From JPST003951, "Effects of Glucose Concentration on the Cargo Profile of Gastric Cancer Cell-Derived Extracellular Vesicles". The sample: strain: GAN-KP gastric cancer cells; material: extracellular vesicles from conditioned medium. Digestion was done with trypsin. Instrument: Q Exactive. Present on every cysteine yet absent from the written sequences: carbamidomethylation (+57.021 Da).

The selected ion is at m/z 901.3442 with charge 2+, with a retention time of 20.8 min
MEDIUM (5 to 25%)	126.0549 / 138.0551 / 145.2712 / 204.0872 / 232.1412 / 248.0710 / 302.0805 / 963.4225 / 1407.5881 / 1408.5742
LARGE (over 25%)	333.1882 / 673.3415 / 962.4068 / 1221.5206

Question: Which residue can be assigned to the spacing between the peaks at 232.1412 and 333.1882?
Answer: It works out to 101.0470, which fits threonine (T) (residue mass 101.0477).

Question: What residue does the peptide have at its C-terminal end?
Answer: R, arginine.

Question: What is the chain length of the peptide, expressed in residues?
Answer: The peptide is 15 residues long.

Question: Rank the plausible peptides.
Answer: CSM(ox)GECVCEPGWTGR [high, 99%]

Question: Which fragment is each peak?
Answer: [(232.14, "y2"), (333.19, "y3"), (673.34, "y6"), (962.41, "y8"), (1221.52, "y10"), (1407.59, "y12"), (248.07, "b2")]

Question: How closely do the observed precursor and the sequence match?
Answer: The computed m/z is 901.3417; the error is therefore +2.8 ppm.